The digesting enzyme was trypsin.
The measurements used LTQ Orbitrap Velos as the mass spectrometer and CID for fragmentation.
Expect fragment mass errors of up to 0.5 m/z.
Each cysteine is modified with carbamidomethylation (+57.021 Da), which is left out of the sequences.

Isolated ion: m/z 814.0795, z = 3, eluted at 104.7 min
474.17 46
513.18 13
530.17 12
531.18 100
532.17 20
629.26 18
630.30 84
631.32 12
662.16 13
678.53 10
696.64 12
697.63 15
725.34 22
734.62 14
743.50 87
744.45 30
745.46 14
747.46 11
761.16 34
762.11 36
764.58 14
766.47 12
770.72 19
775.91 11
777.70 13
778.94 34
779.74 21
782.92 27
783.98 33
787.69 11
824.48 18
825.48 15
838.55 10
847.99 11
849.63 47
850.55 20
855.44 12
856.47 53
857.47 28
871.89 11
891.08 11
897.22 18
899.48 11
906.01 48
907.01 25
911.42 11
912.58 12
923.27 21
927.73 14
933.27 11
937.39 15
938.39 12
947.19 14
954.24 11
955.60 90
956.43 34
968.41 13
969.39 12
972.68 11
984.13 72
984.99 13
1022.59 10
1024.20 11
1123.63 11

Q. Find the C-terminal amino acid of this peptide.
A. Arginine, written R.

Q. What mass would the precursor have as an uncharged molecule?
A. Take the m/z, subtract 1.00728, multiply what remains by 3, and you get 2439.217 Da.

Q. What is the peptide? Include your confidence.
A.
* AM(ox)QDAEVSK(+8)SDIGEVILVGGMTR(+10) - confident, 99%

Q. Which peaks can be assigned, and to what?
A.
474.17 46 y4
513.18 13 y5-18
530.17 12 ?
531.18 100 y5
532.17 20 y5 13C
629.26 18 ?
630.30 84 y6
631.32 12 y6 13C
662.16 13 b6
678.53 10 ?
696.64 12 ?
697.63 15 ?
725.34 22 y7-18
734.62 14 ?
743.50 87 y7 or b14(2+)
744.45 30 ?
745.46 14 ?
747.46 11 ?
761.16 34 b7
762.11 36 ?
764.58 14 ?
766.47 12 ?
770.72 19 ?
775.91 11 ?
777.70 13 ?
778.94 34 ?
779.74 21 ?
782.92 27 ?
783.98 33 b15-18(2+)
787.69 11 ?
824.48 18 ?
825.48 15 ?
838.55 10 ?
847.99 11 ?
849.63 47 b16(2+)
850.55 20 ?
855.44 12 ?
856.47 53 y8
857.47 28 y8 13C
871.89 11 ?
891.08 11 ?
897.22 18 ?
899.48 11 ?
906.01 48 b17(2+)
907.01 25 ?
911.42 11 ?
912.58 12 ?
923.27 21 ?
927.73 14 ?
933.27 11 ?
937.39 15 ?
938.39 12 ?
947.19 14 ?
954.24 11 ?
955.60 90 y9 or b18(2+)
956.43 34 ?
968.41 13 ?
969.39 12 ?
972.68 11 ?
984.13 72 b19(2+)
984.99 13 ?
1022.59 10 ?
1024.20 11 ?
1123.63 11 ?

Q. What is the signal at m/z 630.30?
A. m/z 630.30 is due to y6, that is, the last 6 residues (VGGMTR), charge 1+.